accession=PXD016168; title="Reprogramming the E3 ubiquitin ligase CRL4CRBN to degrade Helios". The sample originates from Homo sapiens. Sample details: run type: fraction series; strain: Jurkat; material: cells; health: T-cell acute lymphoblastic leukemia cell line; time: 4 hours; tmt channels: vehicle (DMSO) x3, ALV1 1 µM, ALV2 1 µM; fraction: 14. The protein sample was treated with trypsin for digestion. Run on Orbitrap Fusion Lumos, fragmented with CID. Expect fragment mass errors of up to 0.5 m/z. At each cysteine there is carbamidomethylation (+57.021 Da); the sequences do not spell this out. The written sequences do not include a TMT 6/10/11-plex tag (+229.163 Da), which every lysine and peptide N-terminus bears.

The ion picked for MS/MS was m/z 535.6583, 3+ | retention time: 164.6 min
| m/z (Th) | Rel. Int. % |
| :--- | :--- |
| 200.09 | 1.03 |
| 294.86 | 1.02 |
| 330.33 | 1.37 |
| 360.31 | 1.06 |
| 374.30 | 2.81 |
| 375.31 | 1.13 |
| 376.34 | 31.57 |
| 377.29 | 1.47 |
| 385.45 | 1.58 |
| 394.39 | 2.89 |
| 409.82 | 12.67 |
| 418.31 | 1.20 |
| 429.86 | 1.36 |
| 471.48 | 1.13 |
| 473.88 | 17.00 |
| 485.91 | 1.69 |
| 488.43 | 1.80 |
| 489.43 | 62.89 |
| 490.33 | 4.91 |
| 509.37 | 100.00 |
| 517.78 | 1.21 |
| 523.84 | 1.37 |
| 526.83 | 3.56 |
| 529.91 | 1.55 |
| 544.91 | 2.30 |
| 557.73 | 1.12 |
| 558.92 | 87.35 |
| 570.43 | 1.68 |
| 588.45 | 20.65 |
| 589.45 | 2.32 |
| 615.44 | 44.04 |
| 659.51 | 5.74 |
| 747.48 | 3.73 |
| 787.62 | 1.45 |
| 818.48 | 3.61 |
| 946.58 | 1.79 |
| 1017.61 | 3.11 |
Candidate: FCPLAQAVIK, probability 0.99
Elemental formula: C69[13C]8H127N15[15N]2O17S | Precursor error: +0.3 ppm | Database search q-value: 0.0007 | Protein: Sacsin (SACS, Q9NZJ4) | Location: 1284-1293 | Protein's organism: Homo sapiens | Residues whose order the peaks leave open: F1-L4
Peak labels: 374.30 (b4++), 376.34 (y1+), 394.39 (y5++), 409.82 (b5++), 473.88 (b6++), 489.43 (y2+), 490.33 (y2+ isotope), 509.37 (a2+ or b7++), 558.92 (b8++), 588.45 (y3+), 589.45 (y3+ isotope), 659.51 (y4+), 747.48 (b4+), 787.62 (y5+), 818.48 (b5+), 946.58 (b6+), 1017.61 (b7+)